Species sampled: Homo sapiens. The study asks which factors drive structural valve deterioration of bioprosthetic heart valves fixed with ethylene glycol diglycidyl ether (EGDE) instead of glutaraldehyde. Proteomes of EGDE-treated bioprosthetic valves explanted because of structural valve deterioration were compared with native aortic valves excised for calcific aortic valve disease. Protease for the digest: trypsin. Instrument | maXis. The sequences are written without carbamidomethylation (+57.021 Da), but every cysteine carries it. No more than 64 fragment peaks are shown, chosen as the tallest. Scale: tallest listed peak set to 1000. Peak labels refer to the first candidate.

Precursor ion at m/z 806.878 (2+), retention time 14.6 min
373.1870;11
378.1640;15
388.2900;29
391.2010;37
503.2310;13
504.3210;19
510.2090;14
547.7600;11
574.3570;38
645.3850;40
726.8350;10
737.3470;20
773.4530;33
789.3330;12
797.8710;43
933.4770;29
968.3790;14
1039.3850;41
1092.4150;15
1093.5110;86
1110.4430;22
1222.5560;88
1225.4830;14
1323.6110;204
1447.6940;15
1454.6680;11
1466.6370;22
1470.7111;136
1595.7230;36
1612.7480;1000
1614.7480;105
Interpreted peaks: no assignments
Call: unassigned
Observed mass: 1611.741 Da